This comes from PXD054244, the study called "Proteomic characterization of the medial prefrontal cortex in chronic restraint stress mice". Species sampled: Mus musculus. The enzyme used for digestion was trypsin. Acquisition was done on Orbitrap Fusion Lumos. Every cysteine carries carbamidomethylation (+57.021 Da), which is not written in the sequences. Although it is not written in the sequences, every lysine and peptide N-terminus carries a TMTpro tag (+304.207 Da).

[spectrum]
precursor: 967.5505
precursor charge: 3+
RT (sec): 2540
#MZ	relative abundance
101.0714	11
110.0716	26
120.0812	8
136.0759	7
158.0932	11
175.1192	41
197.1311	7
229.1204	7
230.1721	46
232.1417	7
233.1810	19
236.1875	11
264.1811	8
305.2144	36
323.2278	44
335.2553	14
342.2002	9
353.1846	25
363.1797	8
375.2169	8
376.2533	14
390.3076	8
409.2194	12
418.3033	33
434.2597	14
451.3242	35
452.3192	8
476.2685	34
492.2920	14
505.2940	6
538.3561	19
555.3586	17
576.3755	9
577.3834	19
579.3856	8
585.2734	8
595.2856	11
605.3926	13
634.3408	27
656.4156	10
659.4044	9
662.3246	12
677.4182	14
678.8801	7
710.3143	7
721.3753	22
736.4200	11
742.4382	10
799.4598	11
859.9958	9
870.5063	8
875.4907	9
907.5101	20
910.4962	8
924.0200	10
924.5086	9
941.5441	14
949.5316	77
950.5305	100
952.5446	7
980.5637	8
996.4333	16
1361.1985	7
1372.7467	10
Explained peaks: 451.3242 y1; 579.3856 y2; 742.4382 y3; 870.5063 y4; 941.5441 y5; 418.3033 b1; 555.3586 b2; 656.4156 b3; 924.0200 b10++; 980.5637 b11++; 924.5086 y5-NH3; 376.2533 b4-H2O++; 505.2940 b6-H2O++; 390.3076 a1; 101.0714 immonium Q; 110.0716 immonium H; 136.0759 immonium Y
Best hit: LHTLEEEKEELAQYQK, secure, 99%
Elemental formula: C111[13C]21H213N25[15N]6O40
Monoisotopic mass: 2899.6113 Da
Precursor mass error: +6.3 ppm
Explained intensity: 22%
Bonds covered: 9 of 15
Precursor neutral mass: 2899.630 Da
Residues the ladder does not order: L4-E10